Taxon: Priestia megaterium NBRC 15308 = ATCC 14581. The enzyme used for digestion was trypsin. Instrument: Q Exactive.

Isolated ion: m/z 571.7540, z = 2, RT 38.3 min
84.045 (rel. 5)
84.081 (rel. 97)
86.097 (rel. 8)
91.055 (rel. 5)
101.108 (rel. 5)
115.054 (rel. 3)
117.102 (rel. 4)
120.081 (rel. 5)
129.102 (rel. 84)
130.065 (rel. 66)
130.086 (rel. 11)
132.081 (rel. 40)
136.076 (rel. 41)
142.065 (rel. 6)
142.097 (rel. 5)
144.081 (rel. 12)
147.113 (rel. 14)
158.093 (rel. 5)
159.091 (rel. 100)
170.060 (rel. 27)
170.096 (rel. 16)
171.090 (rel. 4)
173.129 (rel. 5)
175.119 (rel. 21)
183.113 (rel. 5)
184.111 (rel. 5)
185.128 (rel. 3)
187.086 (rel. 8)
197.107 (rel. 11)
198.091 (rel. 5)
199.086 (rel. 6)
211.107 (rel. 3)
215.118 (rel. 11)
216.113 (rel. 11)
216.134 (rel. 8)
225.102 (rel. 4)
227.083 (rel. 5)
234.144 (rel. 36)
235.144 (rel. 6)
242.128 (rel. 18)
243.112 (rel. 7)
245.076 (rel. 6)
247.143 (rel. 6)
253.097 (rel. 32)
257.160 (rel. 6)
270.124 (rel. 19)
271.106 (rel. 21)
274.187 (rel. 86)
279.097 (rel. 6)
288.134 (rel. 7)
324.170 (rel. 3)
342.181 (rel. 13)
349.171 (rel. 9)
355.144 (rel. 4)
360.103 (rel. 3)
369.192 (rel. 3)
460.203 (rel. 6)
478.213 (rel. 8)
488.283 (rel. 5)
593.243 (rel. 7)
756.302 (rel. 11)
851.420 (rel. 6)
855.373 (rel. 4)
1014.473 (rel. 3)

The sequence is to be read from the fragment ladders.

Precursor at m/z 571.7540 and 2+, hence neutral mass 1141.493 Da.

y series from the C-terminal end, starting value H2O + H+ (19.018):
y1 147.113: +128.095 = K
y2 234.144: +87.031 = S
y3 349.171: +115.027 = D
y4 478.213: +129.042 = E
y5 593.243: +115.030 = D
y6 756.302: +163.059 = Y
y7 855.373: +99.071 = V
MH+ minus the last y ion: 287.13 = a gap that fits M + R, or T + W (order open)

The steps fix {287.13}VYDEDSK, where a mass stands for residues that they leave open.

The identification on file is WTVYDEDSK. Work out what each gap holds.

287.13 = WT (calculated 287.127)
Its calculated mass is 1141.493 Da, and the precursor gives 1141.493.

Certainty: 99%
Annotation: 147.11 is y1; 234.14 is y2; 349.17 is y3; 478.21 is y4; 593.24 is y5; 756.30 is y6; 855.37 is y7; 288.13 is b2; 129.10 is y1-H2O; 130.09 is y1-NH3; 216.13 is y2-H2O; 460.20 is y4-H2O; 270.12 is b2-H2O; 369.19 is b3-H2O; 360.10 is DED internal; 84.05 is imm. E-H2O; 84.08 is imm. K-NH3; 101.11 is imm. K; 136.08 is imm. Y; 159.09 is imm. W